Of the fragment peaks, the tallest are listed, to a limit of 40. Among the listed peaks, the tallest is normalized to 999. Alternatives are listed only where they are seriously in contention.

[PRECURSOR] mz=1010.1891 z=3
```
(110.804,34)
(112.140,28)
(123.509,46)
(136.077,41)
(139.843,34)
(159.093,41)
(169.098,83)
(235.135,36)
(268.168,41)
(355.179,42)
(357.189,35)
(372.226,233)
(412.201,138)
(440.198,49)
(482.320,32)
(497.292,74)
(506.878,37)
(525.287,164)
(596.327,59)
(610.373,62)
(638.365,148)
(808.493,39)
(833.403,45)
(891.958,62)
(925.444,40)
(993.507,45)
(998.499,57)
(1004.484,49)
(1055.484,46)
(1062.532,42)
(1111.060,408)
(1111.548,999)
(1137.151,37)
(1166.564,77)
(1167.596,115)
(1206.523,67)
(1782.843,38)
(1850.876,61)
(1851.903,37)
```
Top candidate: AVPAWGILPPNMPGYLANPAGYKYDPQK - 0.90
Mods: none | Molecular formula: C143H210N34O37S | Calculated monoisotopic mass: 3027.5317 Da | Error: +4.5 ppm | Matched intensity: 40% | Bond coverage: 7 of 27 | Species: Acididesulfobacillus acetoxydans | Neutral mass: 3027.545 Da | Order not fixed by the main ion series: A1-P3, A4-W5, G6-I7, P10-A20, G21-D25, P26-K28
Fragment ions: 136.077 is Imm-Y | 159.093 is Imm-W | 268.168 is b3 | 355.179 is internal-PAW | 372.226 is y3 | 412.201 is internal-PAWG | 440.198 is internal-PPNM | 497.292 is a5 | 525.287 is b5 | 808.493 is b8 | 998.499 is y8 | 1062.532 is y19^2 | 1111.060 is y20^2 | 1167.596 is y21^2

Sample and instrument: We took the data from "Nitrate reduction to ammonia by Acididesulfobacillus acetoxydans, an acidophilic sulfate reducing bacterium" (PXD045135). Organism(s): Acididesulfobacillus acetoxydans. Cells sonicated, proteins reduced, alkylated, captured by protein aggregation capture, trypsin digested, C8 cleanup; nanoLC EASY-nLC1000 C18 50 min gradient, Orbitrap Exploris 480 DDA, MaxQuant LFQ. The digestion used trypsin. For these measurements the instrument was Orbitrap Exploris 480 and fragmentation was done by HCD.